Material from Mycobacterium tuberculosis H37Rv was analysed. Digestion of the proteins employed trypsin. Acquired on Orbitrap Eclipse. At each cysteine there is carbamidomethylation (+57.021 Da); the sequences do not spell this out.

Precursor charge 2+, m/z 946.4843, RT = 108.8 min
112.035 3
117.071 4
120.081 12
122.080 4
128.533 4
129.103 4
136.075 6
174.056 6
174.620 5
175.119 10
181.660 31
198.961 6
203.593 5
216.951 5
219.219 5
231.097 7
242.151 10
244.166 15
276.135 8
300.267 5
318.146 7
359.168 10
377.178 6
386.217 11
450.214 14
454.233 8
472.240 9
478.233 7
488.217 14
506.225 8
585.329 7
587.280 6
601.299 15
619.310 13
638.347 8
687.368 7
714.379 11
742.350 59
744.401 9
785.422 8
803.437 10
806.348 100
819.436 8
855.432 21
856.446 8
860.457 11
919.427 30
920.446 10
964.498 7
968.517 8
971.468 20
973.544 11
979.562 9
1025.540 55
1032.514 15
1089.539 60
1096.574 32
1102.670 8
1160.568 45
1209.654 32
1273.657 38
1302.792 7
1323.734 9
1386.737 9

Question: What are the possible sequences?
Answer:
1. FGATEILAGLIPSGDGM[+15.9949]AR	99%

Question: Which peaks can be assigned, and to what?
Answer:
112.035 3 ?
117.071 4 ?
120.081 12 Imm-F
122.080 4 ?
128.533 4 ?
129.103 4 ?
136.075 6 ?
174.056 6 ?
174.620 5 ?
175.119 10 y1
181.660 31 ?
198.961 6 ?
203.593 5 ?
216.951 5 ?
219.219 5 ?
231.097 7 internal-TE
242.151 10 internal-LAG
244.166 15 ?
276.135 8 b3
300.267 5 ?
318.146 7 ?
359.168 10 b4-H2O
377.178 6 b4
386.217 11 y4-CH4SO
450.214 14 y4
454.233 8 ?
472.240 9 ?
478.233 7 a5
488.217 14 b5-H2O
506.225 8 b5
585.329 7 ?
587.280 6 ?
601.299 15 b6-H2O
619.310 13 b6
638.347 8 ?
687.368 7 ?
714.379 11 b7-H2O
742.350 59 y8-CH4SO
744.401 9 ?
785.422 8 b8-H2O
803.437 10 b8
806.348 100 y8
819.436 8 ?
855.432 21 y9-CH4SO
856.446 8 ?
860.457 11 b9
919.427 30 y9
920.446 10 ?
964.498 7 ?
968.517 8 y10-CH4SO
971.468 20 ?
973.544 11 b10
979.562 9 ?
1025.540 55 y11-CH4SO
1032.514 15 y10
1089.539 60 y11
1096.574 32 y12-CH4SO
1102.670 8 ?
1160.568 45 y12
1209.654 32 y13-CH4SO
1273.657 38 y13
1302.792 7 ?
1323.734 9 ?
1386.737 9 y14

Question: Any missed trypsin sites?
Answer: No site was missed.

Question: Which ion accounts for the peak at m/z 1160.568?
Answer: Ion: y12. m/z: 1160.568. Corresponds to the last 12 residues (AGLIPSGDGMAR), charge 1+.

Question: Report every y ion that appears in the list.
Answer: y1, y4, y8, y9, y10, y11, y12, y13 and y14.